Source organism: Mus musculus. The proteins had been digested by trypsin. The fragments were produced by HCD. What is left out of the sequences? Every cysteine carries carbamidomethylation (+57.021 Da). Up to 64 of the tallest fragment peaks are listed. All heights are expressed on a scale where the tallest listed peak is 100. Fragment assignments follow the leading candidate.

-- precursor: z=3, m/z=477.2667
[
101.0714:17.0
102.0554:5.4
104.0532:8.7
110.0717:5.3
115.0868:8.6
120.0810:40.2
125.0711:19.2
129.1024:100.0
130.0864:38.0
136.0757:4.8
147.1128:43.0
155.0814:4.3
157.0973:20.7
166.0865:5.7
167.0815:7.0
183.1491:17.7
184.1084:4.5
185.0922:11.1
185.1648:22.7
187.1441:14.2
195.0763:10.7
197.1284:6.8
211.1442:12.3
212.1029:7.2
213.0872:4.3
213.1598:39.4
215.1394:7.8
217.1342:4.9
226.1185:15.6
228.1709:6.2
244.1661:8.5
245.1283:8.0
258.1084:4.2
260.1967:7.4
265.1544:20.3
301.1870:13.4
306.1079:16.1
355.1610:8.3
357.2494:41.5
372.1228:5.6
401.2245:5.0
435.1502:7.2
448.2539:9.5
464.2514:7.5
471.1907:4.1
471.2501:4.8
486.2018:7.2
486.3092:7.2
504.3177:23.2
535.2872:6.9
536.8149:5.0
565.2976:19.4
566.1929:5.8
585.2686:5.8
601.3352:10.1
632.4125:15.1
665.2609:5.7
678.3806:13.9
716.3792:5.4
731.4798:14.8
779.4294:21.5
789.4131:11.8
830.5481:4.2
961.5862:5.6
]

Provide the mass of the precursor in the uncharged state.
From (m/z − 1.00728) × 3 we get 1428.778 Da.

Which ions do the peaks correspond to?
mz,ion
147.1128,y1
260.1967,y2
357.2494,y3
504.3177,y4
632.4125,y5
731.4798,y6
830.5481,y7
961.5862,y8
212.1029,b2
129.1024,y1-H2O
130.0864,y1-NH3
486.3092,y4-H2O
536.8149,y9-H2O++
601.3352,y10-NH3++
195.0763,b2-NH3
184.1084,a2
355.1610,internal PQE
486.2018,internal PQEM
585.2686,internal PQEMV
101.0714,imm Q
102.0554,imm E
104.0532,imm M
120.0810,imm F

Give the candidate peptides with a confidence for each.
NPQEMVVKFPIK
Match probability: 0.99
Alternative assignments: none close

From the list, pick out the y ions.
y1, y2, y3, y4, y5, y6, y7 and y8.